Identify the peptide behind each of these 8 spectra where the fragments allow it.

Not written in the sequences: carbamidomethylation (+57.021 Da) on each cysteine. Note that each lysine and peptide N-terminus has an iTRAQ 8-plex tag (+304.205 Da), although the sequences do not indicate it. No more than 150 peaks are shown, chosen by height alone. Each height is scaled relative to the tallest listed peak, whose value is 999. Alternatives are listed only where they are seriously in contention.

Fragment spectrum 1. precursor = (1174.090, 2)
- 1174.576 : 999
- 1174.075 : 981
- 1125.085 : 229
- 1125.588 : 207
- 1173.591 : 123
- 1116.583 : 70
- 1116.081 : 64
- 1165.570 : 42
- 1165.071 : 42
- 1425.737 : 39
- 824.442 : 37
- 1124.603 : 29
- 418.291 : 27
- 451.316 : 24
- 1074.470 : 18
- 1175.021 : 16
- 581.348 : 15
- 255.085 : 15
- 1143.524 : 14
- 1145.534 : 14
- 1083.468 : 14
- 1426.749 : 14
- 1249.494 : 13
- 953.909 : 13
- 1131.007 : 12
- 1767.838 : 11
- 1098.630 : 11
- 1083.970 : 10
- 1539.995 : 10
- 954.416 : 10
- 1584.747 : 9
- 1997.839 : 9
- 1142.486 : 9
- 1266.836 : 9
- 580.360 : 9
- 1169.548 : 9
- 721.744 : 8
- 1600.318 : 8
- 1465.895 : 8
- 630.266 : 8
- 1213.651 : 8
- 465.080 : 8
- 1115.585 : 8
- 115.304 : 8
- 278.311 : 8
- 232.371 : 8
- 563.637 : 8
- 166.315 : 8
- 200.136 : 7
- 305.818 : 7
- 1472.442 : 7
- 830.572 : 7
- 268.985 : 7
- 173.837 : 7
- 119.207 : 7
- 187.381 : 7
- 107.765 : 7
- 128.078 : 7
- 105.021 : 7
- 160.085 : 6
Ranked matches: {"IYSSS(ph)PDDELYLEK": "75%", "IYSS(ph)SPDDELYLEK": "5%", "IYS(ph)SSPDDELYLEK": "5%"}
The site of the modification is ambiguous.
Assignments under the best match:
y1: 451.316
y2: 580.360
y6: 1098.630
y7: 1213.651
y9: 1425.737
b1: 418.291
b2: 581.348
b5-H3PO4: 824.442
parent-H3PO4 2+: 1125.085
parent-H2O 2+: 1165.071
parent 2+: 1174.075
parent-H3PO4 2+ isotope: 1125.588
parent-H2O 2+ isotope: 1165.570
parent 2+ isotope: 1174.576
y9 isotope: 1426.749

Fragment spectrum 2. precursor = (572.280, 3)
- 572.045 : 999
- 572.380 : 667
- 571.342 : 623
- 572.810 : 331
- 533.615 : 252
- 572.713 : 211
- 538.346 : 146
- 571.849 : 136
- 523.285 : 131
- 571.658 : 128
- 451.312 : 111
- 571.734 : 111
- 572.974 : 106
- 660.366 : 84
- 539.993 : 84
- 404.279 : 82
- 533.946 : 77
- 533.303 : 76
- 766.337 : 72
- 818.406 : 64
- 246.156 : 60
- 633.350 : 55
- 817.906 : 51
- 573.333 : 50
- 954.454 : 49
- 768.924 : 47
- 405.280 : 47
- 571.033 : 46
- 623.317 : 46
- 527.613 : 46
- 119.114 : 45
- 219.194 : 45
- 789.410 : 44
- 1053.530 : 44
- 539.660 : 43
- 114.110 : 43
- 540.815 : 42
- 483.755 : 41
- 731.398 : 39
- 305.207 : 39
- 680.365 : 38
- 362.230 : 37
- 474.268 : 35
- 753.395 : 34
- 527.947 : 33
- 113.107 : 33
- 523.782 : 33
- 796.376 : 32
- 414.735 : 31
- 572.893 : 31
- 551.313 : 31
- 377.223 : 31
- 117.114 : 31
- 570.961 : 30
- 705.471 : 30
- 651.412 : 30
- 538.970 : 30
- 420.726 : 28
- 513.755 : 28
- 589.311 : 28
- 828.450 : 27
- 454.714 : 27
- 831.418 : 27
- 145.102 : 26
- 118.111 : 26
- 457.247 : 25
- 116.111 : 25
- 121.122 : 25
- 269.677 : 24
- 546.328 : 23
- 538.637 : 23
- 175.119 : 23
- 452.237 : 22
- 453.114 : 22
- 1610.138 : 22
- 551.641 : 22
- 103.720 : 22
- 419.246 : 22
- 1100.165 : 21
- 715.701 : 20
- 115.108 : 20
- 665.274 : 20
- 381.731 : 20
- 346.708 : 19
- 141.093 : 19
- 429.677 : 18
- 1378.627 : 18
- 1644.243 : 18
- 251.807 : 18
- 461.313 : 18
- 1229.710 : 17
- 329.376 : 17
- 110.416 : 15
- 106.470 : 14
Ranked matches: {"GPSSSS(ph)PASVLDAR": "70%", "GPSSS(ph)SPASVLDAR": "25%"}
The site of the modification is ambiguous.
Assignments under the best match:
y1: 175.119
y2: 246.156
y4: 474.268
y6: 660.366
y7: 731.398
y8: 828.450
y8 2+: 414.735
b1: 362.230
b3: 546.328
b4: 633.350
y4-NH3: 457.247
b6-H3PO4: 789.410
reporter ion: 113.107
reporter ion: 114.110
reporter ion: 115.108
reporter ion: 116.111
reporter ion: 117.114
reporter ion: 118.111
reporter ion: 119.114
reporter ion: 121.122

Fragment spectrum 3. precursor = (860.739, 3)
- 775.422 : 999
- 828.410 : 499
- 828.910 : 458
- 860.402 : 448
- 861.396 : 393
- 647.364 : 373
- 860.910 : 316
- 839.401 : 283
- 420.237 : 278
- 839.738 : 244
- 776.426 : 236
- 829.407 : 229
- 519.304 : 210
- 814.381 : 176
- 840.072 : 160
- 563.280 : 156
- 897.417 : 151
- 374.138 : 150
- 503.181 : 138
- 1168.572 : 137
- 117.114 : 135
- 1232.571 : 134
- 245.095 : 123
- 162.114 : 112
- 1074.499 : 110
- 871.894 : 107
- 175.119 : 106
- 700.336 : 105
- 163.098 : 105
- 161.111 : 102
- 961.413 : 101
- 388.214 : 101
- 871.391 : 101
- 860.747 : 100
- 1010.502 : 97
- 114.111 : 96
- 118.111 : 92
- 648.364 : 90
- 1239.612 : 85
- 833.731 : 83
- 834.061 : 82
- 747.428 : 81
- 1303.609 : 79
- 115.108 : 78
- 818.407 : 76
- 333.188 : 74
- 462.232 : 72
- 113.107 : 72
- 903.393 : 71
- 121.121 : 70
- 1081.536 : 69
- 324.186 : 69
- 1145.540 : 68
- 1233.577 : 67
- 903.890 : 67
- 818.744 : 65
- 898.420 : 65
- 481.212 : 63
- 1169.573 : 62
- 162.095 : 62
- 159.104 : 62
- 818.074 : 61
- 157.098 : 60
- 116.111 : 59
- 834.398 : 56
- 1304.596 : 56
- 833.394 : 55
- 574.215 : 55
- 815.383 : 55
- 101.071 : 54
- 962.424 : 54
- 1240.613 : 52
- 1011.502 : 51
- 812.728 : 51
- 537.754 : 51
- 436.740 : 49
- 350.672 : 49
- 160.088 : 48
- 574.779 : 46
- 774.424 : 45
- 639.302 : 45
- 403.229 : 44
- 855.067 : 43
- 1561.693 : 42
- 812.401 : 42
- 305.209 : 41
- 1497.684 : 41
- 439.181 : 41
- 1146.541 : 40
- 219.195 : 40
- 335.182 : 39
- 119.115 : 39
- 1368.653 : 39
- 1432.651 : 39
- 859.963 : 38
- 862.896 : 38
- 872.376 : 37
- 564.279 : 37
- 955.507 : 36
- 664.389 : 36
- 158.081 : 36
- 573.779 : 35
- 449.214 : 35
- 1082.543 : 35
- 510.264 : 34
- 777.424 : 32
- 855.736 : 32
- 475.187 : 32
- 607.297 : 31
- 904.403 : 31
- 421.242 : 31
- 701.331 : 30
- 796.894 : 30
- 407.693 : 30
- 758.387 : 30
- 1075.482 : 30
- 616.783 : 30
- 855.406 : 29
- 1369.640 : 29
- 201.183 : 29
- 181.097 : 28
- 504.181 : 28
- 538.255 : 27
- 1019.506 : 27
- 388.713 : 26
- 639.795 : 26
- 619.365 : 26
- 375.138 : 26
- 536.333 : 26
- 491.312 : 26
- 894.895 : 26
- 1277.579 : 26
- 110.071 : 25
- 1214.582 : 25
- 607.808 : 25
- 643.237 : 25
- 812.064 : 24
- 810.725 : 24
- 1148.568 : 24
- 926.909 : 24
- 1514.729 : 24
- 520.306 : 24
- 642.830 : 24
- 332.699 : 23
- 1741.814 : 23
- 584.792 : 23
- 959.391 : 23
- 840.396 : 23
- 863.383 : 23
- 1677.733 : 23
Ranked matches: {"DVQQPM(ox)EEASALM(ox)NHTESAR": "99%"}
Mods: oxidation on M6 and oxidation on M13
Elemental formula: C97[13C]7H170N31[15N]O40S2
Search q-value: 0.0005
Order taken from the database: P5-M6, S18-A19
Assignments:
y1: 175.119
y3: 333.188
y4: 462.232
y5: 563.280
y6: 700.336
y6 2+: 350.672
y7: 814.381
y7 2+: 407.693
y8: 961.413
y8 2+: 481.212
y9: 1074.499
y9 2+: 537.754
y10: 1145.540
y11: 1232.571
y11 2+: 616.783
y12: 1303.609
y13: 1432.651
y14: 1561.693
y16 2+: 903.393
b1: 420.237
b2: 519.304
b3: 647.364
b4: 775.422
b6: 1019.506
b7: 1148.568
y8-CH4SO: 897.417
y8-CH4SO 2+: 449.214
y9-CH4SO: 1010.502
y10-CH4SO: 1081.536
y11-CH4SO: 1168.572
y11-CH4SO 2+: 584.792
y12-CH4SO: 1239.612
y13-CH4SO: 1368.653
y14-CH4SO: 1497.684
y16-CH4SO 2+: 871.391
b4-NH3: 758.387
a2: 491.312
a3: 619.365
a4: 747.428
parent-CH4SO 3+: 839.401
parent-NH3 3+: 855.067
int(PM(ox)): 245.095
int(PM(ox)E): 374.138
int(PM(ox)EE): 503.181
int(PM(ox)EEA): 574.215
Q immonium: 101.071
H immonium: 110.071
reporter ion: 113.107
reporter ion: 114.111
reporter ion: 115.108
reporter ion: 116.111
reporter ion: 117.114
reporter ion: 118.111
reporter ion: 119.115
reporter ion: 121.121
int(PM(ox)E) isotope: 375.138
b1 isotope: 421.242
int(PM(ox)EE) isotope: 504.181
b2 isotope: 520.306
y9 2+ isotope: 538.255
y5 isotope: 564.279
b3 isotope: 648.364
b4 isotope: 776.426
b4 2nd isotope: 777.424
y7 isotope: 815.383
parent-CH4SO 3+ isotope: 839.738
parent-CH4SO 3+ 2nd isotope: 840.072
parent-NH3 3+ isotope: 855.406
parent-NH3 3+ 2nd isotope: 855.736
y16-CH4SO 2+ isotope: 871.894
y8-CH4SO isotope: 898.420
y16 2+ isotope: 903.890
y8 isotope: 962.424
y9-CH4SO isotope: 1011.502
y10-CH4SO isotope: 1082.543
y10 isotope: 1146.541
y11-CH4SO isotope: 1169.573
y11 isotope: 1233.577
y12-CH4SO isotope: 1240.613

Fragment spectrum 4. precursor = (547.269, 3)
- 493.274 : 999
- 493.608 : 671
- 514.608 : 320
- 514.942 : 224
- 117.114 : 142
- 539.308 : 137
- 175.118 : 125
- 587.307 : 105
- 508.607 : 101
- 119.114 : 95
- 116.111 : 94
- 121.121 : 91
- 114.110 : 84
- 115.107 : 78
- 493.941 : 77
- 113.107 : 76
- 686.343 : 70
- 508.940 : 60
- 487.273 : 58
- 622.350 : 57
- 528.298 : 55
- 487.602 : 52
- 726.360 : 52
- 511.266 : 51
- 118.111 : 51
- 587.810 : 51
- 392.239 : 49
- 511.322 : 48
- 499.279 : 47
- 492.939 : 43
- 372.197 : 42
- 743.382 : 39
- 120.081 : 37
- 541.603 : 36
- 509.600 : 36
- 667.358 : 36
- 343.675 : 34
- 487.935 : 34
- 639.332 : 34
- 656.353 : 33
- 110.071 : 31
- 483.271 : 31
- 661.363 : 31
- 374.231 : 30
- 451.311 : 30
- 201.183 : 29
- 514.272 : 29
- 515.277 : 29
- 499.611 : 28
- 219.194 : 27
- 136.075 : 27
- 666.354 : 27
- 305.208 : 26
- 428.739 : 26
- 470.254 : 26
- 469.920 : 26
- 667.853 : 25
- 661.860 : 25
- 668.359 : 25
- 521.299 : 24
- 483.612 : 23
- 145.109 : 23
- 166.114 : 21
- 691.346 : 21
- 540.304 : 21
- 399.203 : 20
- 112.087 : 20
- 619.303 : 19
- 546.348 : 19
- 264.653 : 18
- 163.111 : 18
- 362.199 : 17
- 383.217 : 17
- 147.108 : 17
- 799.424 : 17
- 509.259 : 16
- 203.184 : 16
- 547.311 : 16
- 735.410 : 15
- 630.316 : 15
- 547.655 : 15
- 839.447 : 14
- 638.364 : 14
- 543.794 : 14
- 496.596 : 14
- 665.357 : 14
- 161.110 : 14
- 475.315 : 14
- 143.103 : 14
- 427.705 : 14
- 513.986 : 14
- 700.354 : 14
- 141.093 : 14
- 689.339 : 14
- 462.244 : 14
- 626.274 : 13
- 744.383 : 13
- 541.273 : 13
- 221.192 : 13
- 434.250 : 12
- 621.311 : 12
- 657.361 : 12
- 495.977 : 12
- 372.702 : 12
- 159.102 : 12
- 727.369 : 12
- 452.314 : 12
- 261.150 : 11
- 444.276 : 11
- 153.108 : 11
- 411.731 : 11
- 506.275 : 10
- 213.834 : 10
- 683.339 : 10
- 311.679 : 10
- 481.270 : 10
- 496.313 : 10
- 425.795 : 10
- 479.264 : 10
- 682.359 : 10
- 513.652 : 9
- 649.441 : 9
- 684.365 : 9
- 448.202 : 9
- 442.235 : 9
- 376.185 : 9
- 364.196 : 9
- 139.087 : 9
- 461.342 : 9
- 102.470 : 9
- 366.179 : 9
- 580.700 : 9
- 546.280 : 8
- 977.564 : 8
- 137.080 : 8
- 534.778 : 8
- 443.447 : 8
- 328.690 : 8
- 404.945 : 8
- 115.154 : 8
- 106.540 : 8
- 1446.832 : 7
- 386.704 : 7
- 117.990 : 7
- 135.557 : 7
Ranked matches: {"SFM(ox)LSQGAS(ph)RR": "99%"}
Mods: oxidation on M3 and phosphorylation on S9
Elemental formula: C58[13C]7H111N21[15N]O23PS
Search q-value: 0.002
Order taken from the database: S5-Q6, G7-S9
Assignments:
y1: 175.118
y2 2+: 166.114
y5: 626.274
b1: 392.239
b2: 539.308
b3: 686.343
b4: 799.424
y5-H3PO4: 528.298
y5-H3PO4 2+: 264.653
y6-H3PO4: 656.353
y7-H3PO4: 743.382
y7-H3PO4 2+: 372.197
y8-H3PO4 2+: 428.739
b2-H2O: 521.299
a2: 511.322
parent-H3PO4 3+: 514.608
R-NH3 immonium: 112.087
intact tag: 305.208
reporter ion: 113.107
reporter ion: 114.110
reporter ion: 115.107
reporter ion: 116.111
reporter ion: 117.114
reporter ion: 118.111
reporter ion: 119.114
reporter ion: 121.121
y7-H3PO4 2+ isotope: 372.702
parent-H3PO4 3+ isotope: 514.942
parent-H3PO4 3+ 2nd isotope: 515.277
y6-H3PO4 isotope: 657.361
y7-H3PO4 isotope: 744.383

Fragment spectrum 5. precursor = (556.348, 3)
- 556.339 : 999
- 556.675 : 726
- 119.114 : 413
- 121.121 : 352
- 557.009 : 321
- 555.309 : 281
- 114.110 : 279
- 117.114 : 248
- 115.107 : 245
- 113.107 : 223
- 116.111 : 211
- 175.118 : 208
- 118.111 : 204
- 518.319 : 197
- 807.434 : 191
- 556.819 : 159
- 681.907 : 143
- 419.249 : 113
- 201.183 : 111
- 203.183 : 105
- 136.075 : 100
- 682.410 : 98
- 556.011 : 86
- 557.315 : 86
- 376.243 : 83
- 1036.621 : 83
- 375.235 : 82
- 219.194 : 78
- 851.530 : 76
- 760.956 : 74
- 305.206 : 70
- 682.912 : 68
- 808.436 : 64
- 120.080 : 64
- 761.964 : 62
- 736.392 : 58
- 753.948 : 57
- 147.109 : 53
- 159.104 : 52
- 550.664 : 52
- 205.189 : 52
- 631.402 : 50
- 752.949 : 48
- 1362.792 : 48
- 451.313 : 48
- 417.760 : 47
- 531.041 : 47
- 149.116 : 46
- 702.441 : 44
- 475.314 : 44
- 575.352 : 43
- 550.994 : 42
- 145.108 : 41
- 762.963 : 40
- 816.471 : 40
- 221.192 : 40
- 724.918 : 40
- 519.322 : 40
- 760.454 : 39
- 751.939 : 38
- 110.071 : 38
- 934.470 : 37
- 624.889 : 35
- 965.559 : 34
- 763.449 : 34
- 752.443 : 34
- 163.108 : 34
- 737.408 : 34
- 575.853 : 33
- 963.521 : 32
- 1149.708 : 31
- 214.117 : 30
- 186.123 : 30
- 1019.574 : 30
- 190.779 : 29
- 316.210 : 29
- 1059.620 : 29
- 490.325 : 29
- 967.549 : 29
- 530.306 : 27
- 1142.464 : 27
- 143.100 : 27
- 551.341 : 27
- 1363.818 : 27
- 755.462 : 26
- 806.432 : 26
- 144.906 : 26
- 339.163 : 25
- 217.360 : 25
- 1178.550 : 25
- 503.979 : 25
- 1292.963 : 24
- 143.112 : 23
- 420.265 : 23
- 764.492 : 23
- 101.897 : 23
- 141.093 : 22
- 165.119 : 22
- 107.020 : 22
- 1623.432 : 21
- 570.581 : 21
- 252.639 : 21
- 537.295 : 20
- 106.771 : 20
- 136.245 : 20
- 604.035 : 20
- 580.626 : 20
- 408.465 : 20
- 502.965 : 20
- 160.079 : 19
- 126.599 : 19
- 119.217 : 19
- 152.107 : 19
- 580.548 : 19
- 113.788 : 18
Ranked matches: {"NVIANPFKR": "90%"}
Mods: only the fixed ones
Elemental formula: C62[13C]14H127N21[15N]2O18
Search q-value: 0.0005
Order taken from the database: P6-K8
Assignments:
y1: 175.118
y4: 851.530
y5: 965.559
y6: 1036.621
y7: 1149.708
y7 2+: 575.352
y8 2+: 624.889
b1: 419.249
b2: 518.319
b3: 631.402
b4: 702.441
b5: 816.471
y4-NH3 2+: 417.760
y6-NH3: 1019.574
a2: 490.325
parent-NH3 3+: 550.664
parent 3+: 556.339
reporter ion: 113.107
reporter ion: 114.110
reporter ion: 115.107
reporter ion: 116.111
reporter ion: 117.114
reporter ion: 118.111
reporter ion: 119.114
reporter ion: 121.121
b2 isotope: 519.322
parent-NH3 3+ isotope: 550.994
parent 3+ isotope: 556.675
parent 3+ 2nd isotope: 557.009
y7 2+ isotope: 575.853

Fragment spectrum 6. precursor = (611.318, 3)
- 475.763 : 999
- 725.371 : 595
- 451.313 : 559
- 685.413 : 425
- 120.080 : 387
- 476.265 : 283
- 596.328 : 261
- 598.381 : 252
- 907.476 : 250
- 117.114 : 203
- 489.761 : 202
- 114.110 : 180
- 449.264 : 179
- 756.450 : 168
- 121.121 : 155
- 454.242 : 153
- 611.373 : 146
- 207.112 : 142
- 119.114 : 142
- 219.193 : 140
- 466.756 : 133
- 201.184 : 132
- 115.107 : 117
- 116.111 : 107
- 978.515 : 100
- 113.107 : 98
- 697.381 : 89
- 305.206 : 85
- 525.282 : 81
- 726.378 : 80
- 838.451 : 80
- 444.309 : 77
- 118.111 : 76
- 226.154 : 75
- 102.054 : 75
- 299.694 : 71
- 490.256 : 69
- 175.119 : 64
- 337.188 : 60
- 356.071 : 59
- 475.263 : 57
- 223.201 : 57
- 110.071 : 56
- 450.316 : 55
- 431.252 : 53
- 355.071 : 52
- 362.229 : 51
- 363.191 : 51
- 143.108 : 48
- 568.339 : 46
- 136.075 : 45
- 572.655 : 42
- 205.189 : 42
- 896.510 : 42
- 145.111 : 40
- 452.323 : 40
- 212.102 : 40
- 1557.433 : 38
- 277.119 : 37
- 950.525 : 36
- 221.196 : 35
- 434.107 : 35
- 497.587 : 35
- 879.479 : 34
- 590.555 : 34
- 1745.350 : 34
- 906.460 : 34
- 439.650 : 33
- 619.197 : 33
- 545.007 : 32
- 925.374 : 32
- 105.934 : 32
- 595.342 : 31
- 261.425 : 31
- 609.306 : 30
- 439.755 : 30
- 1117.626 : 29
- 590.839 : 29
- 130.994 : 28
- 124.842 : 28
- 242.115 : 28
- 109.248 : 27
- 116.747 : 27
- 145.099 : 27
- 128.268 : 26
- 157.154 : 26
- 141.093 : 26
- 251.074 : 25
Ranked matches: {"GSFELS(ph)AASFK": "99%"}
Mods: phosphorylation on S6
Elemental formula: C66[13C]14H127N18[15N]2O26P
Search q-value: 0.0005
Order taken from the database: S6-A7
Assignments:
y1: 451.313
y2: 598.381
y2 2+: 299.694
y3: 685.413
y4: 756.450
b1: 362.229
b2: 449.264
b3: 596.328
b4: 725.371
b5: 838.451
y6-H3PO4: 896.510
b2-H2O: 431.252
b6-H3PO4: 907.476
b7-H3PO4: 978.515
a3: 568.339
E immonium: 102.054
reporter ion: 113.107
reporter ion: 114.110
reporter ion: 115.107
reporter ion: 116.111
reporter ion: 117.114
reporter ion: 118.111
reporter ion: 119.114
reporter ion: 121.121
b4 isotope: 726.378

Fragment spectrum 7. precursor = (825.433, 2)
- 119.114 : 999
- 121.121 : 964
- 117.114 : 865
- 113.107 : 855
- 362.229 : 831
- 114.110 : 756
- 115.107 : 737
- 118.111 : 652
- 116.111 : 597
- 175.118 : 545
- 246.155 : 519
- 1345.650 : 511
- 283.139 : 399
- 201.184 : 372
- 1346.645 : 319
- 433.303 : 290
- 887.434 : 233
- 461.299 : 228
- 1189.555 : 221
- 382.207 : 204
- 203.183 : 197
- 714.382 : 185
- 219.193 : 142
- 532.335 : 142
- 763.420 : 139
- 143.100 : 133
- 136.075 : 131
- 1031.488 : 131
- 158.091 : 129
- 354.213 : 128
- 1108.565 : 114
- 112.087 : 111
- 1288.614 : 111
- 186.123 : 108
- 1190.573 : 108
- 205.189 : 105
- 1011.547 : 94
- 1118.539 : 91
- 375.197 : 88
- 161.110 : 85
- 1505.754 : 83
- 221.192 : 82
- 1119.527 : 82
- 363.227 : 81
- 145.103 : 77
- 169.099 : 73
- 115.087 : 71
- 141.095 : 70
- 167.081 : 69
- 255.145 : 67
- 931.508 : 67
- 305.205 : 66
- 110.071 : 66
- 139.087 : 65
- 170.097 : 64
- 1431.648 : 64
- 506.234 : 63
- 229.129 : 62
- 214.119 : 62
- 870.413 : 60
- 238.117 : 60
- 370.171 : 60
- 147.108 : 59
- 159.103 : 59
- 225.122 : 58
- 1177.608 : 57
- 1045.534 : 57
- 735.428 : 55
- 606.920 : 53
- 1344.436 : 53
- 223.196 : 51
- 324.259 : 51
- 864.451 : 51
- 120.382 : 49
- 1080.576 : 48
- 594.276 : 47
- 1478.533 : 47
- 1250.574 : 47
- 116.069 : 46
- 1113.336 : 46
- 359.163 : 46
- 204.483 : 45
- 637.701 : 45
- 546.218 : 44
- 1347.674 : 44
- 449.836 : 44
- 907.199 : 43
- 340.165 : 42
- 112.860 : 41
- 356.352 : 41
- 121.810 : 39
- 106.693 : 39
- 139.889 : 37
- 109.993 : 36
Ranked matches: {"GVASGSPANVMEAR": "99%"}
Mods: only the fixed ones
Elemental formula: C61[13C]7H116N21[15N]O23S
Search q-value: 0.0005
Order taken from the database: G5-S6, P7-A8, N9-V10
Assignments:
y1: 175.118
y2: 246.155
y3: 375.197
y4: 506.234
y8: 887.434
y10: 1031.488
y12: 1189.555
y13: 1288.614
b1: 362.229
b2: 461.299
b3: 532.335
b6: 763.420
b8: 931.508
y1-NH3: 158.091
y2-NH3: 229.129
y8-NH3: 870.413
a2: 433.303
a6: 735.428
int(NV-CO): 186.123
int(NV): 214.119
int(PAN): 283.139
int(SPAN): 370.171
int(PANV): 382.207
R-NH3 immonium: 112.087
reporter ion: 113.107
reporter ion: 114.110
reporter ion: 115.107
reporter ion: 116.111
reporter ion: 117.114
reporter ion: 118.111
reporter ion: 119.114
reporter ion: 121.121

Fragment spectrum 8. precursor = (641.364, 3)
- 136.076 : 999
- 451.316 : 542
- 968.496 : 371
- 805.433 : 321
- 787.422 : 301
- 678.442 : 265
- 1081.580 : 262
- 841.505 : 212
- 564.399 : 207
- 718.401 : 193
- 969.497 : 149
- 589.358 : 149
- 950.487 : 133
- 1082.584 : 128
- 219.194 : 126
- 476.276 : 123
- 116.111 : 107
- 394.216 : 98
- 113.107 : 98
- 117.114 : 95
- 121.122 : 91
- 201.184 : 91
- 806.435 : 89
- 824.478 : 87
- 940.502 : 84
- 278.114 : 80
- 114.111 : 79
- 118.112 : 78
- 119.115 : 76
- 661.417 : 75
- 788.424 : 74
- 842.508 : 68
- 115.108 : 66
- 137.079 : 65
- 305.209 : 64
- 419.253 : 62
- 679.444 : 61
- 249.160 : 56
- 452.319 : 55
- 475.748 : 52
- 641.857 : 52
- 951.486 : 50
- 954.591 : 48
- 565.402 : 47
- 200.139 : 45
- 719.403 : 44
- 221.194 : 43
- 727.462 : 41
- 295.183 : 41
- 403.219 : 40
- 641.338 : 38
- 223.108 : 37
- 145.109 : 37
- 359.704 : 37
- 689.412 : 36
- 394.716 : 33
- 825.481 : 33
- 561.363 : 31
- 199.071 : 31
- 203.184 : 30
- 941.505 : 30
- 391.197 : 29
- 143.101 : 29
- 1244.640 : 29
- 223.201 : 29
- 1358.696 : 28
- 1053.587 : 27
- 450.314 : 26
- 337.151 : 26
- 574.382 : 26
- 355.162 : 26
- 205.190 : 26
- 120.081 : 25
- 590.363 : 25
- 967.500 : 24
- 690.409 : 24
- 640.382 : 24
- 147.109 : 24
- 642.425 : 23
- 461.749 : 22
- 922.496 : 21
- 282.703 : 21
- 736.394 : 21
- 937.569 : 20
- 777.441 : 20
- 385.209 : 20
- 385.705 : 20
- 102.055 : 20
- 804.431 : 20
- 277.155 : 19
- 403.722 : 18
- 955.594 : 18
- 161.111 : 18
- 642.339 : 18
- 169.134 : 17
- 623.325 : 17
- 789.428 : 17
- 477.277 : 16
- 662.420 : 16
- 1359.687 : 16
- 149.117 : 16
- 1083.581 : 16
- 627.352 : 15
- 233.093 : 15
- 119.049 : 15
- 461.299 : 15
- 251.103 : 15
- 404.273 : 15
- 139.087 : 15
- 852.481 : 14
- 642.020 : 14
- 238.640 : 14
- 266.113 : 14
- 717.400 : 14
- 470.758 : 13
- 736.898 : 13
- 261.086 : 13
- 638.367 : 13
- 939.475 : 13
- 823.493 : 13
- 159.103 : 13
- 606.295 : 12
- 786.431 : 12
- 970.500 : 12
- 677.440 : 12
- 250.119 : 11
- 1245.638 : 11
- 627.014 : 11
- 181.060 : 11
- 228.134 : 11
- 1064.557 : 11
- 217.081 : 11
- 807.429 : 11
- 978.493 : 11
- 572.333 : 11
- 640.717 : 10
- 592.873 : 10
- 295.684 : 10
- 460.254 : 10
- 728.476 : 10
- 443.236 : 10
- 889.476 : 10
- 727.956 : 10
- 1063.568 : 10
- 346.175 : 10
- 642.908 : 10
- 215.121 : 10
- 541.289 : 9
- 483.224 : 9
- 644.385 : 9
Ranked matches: {"NGLESYLYNLK": "99%"}
Mods: only the fixed ones
Elemental formula: C74[13C]14H140N20[15N]2O25
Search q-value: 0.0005
Order taken from the database: none
Assignments:
y1: 451.316
y2: 564.399
y2 2+: 282.703
y3: 678.442
y4: 841.505
y5: 954.591
b1: 419.253
b2: 476.276
b3: 589.358
b4: 718.401
b5: 805.433
b6: 968.496
b7: 1081.580
b8: 1244.640
b9: 1358.696
y3-NH3: 661.417
y4-H2O: 823.493
y4-NH3: 824.478
y5-NH3: 937.569
b3-NH3: 572.333
b5-H2O: 787.422
b6-H2O: 950.487
b7-H2O: 1063.568
b7-NH3: 1064.557
a3: 561.363
a4: 690.409
a5: 777.441
a6: 940.502
a7: 1053.587
int(ES-H2O): 199.071
int(NL-CO): 200.139
int(ES): 217.081
int(SY-CO): 223.108
int(NL): 228.134
int(SY-H2O): 233.093
int(YL-CO): 249.160
int(YN-CO): 250.119
int(SY): 251.103
int(YL): 277.155
int(YN): 278.114
int(LYN): 391.197
E immonium: 102.055
Y immonium: 136.076
intact tag: 305.209
reporter ion: 113.107
reporter ion: 114.111
reporter ion: 115.108
reporter ion: 116.111
reporter ion: 117.114
reporter ion: 118.112
reporter ion: 119.115
reporter ion: 121.122
Y immonium isotope: 137.079
y1 isotope: 452.319
b2 isotope: 477.277
y2 isotope: 565.402
b3 isotope: 590.363
y3-NH3 isotope: 662.420
y3 isotope: 679.444
b4 isotope: 719.403
b5-H2O isotope: 788.424
b5-H2O 2nd isotope: 789.428
b5 isotope: 806.435
y4-NH3 isotope: 825.481
y4 isotope: 842.508
a6 isotope: 941.505
b6-H2O isotope: 951.486
y5 isotope: 955.594
b6 isotope: 969.497
b6 2nd isotope: 970.500
b7 isotope: 1082.584
b7 2nd isotope: 1083.581
b8 isotope: 1245.638

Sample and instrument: Organism: Phaeodactylum tricornutum. The protease used was trypsin. Instrument of acquisition: LTQ Orbitrap Velos.